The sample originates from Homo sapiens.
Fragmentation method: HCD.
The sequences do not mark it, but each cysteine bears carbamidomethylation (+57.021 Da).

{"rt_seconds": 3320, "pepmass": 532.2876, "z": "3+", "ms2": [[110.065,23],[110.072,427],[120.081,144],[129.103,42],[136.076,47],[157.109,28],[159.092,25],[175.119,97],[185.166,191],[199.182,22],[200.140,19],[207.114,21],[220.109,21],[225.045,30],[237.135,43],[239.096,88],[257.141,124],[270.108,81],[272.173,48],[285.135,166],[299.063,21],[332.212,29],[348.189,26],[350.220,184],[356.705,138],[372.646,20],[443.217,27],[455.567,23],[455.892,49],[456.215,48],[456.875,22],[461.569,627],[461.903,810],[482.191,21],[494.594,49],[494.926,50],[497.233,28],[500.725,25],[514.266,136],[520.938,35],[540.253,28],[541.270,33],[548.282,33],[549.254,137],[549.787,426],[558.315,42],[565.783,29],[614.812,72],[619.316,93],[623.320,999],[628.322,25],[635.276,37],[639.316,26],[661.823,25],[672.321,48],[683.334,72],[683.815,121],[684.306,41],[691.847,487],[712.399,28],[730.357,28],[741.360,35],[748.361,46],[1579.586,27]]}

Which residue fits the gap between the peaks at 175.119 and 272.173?
The residue mass of proline (P) is 97.053, which matches the gap of 97.054.

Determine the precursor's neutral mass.
1593.841 Da, the result of (m/z minus 1.00728) times 3.

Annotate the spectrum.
{"175.12": "y1 +R", "272.17": "y2 +P", "712.40": "y5 +HFR", "356.71": "y5^2", "514.27": "y7^2 +WE", "549.79": "y8^2 +A", "623.32": "y9^2 +F", "691.85": "y10^2 +H", "461.57": "y10^3", "494.59": "y11^3 +V", "350.22": "b3 +LVH", "157.11": "y1-H2O", "558.32": "y4-NH3", "348.19": "y5-NH3^2", "541.27": "y8-NH3^2", "614.81": "y9-NH3^2", "683.33": "y10-NH3^2", "332.21": "b3-H2O", "185.17": "a2", "237.14": "int. VH", "257.14": "int. HF-CO", "285.14": "int. HF", "110.07": "imm H", "120.08": "imm F", "159.09": "imm W", "461.90": "y10^3 iso1", "494.93": "y11^3 iso1"}

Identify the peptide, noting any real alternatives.
#1 LVHFAWEHFRPR [high]